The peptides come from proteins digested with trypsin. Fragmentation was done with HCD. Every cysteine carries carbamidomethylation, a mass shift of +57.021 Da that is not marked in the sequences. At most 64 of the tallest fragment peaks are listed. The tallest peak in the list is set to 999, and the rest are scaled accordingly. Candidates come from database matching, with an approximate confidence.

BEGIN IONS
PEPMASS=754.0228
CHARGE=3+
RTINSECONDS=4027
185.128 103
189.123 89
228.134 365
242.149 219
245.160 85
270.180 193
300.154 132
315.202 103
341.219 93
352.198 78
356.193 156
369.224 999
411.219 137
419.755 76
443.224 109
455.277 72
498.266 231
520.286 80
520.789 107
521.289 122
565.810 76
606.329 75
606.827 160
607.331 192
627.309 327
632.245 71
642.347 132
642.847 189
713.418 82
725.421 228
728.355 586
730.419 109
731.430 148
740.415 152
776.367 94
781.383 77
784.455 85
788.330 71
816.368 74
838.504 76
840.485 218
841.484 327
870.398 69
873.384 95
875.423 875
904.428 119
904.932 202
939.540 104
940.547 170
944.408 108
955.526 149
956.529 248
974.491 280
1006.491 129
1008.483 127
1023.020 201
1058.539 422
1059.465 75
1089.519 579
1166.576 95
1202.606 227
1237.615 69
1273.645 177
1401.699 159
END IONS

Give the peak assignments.
369.224 y3 +PPR | 498.266 y4 +E | 627.309 y5 +E | 728.355 y6 +T | 875.423 y7 +F | 974.491 y8 +V | 1089.519 y9 +D | 1202.606 y10 +L | 1273.645 y11 +A | 1401.699 y13 +GA | 228.134 b2 +[Carbamyl]-AL | 356.193 b3 +Q | 443.224 b4 +S | 788.330 b7 +GQC | 352.198 y3-NH3 | 185.128 int AL | 242.149 int LQ | 300.154 int ALD

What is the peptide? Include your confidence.
[Carbamyl]-ALQSGQCAGAALDVFTEEPPR - very high

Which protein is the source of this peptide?
D-3-phosphoglycerate dehydrogenase (PHGDH, O43175), residues 248 to 268.

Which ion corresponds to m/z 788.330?
m/z 788.330 = b7; the first 7 residues (ALQSGQC), charge 1+.